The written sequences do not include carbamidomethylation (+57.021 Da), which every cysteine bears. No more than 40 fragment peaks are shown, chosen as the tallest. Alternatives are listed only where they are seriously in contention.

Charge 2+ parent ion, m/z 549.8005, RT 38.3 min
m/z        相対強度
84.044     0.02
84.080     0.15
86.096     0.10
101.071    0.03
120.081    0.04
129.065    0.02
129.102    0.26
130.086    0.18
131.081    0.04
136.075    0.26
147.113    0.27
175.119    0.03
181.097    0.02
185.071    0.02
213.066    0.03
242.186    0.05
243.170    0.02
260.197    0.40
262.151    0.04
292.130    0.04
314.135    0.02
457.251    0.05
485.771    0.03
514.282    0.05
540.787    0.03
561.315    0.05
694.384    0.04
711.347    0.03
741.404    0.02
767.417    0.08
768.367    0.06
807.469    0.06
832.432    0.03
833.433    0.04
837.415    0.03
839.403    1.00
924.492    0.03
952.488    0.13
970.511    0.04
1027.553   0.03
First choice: AGYLRYDLK
Probability: 0.99
Runners-up: -
Modified residues: none; Formula: C51H79N13O14; Error: -0.5 ppm; Explained intensity: 83%; Bond coverage: 7 of 8; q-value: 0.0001; Organism: Pisum sativum; Observed mass: 1097.586 Da; Order not fixed by the main ion series: Y6-D7
Interpreted peaks: 839.40 = b7; 260.20 = y2; 147.11 = y1; 136.08 = imm. Y; 129.10 = y1-H2O; 130.09 = y1-NH3; 84.08 = imm. K-NH3; 952.49 = b8; 86.10 = imm. L/I; 807.47 = y6; 514.28 = y8++; 561.32 = b5; 242.19 = y2-H2O; 292.13 = b3; 694.38 = y5; 485.77 = y7++; 1027.55 = y8; 924.49 = a8; 101.07 = a2; 243.17 = y2-NH3; 129.07 = b2

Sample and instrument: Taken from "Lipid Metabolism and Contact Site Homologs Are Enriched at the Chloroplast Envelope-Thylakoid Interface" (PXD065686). Taxonomy: Lathyrus oleraceus. The proteins had been digested by trypsin. The instrument used was Orbitrap Eclipse.